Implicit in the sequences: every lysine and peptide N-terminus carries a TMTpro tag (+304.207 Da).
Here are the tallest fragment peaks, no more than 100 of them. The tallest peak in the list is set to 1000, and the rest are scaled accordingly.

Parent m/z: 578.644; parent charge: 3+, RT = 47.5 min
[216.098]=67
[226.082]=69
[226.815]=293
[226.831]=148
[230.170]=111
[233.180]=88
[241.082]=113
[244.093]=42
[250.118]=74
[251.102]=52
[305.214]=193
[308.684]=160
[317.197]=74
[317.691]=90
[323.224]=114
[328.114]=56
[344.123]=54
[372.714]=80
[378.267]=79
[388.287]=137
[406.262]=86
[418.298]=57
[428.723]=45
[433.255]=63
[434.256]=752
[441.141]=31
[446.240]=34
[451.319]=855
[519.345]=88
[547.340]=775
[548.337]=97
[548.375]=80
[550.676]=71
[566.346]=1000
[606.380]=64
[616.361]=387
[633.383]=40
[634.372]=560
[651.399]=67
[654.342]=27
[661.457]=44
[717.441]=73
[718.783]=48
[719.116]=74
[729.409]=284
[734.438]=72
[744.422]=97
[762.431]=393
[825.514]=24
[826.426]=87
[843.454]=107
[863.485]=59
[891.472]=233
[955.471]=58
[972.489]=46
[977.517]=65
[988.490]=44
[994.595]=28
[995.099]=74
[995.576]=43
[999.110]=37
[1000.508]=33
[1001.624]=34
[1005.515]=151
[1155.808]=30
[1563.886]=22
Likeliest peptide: ELSQENYDK
Conf.: 99%
Runners-up: -
Modifications: only the fixed ones; Elemental formula: C63[13C]14H122N14[15N]4O26; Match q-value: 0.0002; From protein: Putative hydrolase (Bd3462, Q6MHS7); Protein positions: 224-232; Protein's organism: Bdellovibrio bacteriovorus
Ions assigned:
216.098 internal-SQ
226.082 internal-EN-H2O
244.093 internal-EN
305.214 intact tag
406.262 a1
434.256 b1
451.319 y1
519.345 a2
547.340 b2
548.337 y2-H2O
566.346 y2
606.380 a3
616.361 b3-H2O
634.372 b3
729.409 y3
734.438 a4
744.422 b4-H2O
762.431 b4
826.426 y4-NH3
843.454 y4
891.472 b5
955.471 y5-NH3
972.489 y5
977.517 a6
988.490 b6-NH3
1005.515 b6

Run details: The sample was sourced from Bdellovibrio bacteriovorus HD100. Sample details: strain: HD100 and K-12 MG1655; material: cell pellet; genotype: wild type; medium: Ca/HEPES buffer. enzyme=trypsin. Acquisition was done on Orbitrap Fusion Lumos.